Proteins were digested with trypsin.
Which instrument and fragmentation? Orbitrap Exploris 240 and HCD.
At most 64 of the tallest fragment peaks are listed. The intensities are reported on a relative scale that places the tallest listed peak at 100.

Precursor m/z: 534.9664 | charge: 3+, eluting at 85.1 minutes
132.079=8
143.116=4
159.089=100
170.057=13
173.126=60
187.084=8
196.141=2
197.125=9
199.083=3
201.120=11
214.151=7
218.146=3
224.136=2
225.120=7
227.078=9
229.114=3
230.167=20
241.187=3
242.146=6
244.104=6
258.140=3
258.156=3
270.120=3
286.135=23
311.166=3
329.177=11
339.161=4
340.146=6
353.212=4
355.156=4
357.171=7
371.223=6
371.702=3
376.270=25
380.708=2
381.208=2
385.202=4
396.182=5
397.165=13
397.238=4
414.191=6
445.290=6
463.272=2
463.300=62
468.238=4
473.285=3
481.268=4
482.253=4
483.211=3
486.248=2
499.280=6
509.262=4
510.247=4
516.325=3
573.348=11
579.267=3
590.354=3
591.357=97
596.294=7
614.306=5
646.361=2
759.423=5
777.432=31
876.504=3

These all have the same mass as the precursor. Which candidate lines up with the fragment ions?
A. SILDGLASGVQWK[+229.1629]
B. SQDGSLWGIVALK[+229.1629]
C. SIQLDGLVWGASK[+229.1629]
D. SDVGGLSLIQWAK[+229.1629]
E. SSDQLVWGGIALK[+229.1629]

The peptide is SIQLDGLVWGASK[+229.1629] (C). A count of matched b and y ions gives 3 for A, 1 for B, 8 for C, 1 for D and 1 for E.

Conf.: confident
Interpreted peaks: 159.089 = imm(W), 591.357 = y4, 463.300 = y2, 173.126 = a2, 777.432 = y5, 376.270 = y1, 286.135 = int LDG, 230.167 = cleaved tag, 573.348 = y4-H2O, 329.177 = b3, 201.120 = b2, 596.294 = b6-H2O, 357.171 = int QLD, 214.151 = int IQ-CO, 414.191 = int QLDG, 242.146 = int IQ, 445.290 = y2-H2O, 244.104 = int WG, 614.306 = b6, 759.423 = y5-H2O, 385.202 = int DGLV, 311.166 = b3-H2O, 876.504 = y6, 229.114 = int LD, 516.325 = y3-H2O, 380.708 = y5-NH3²⁺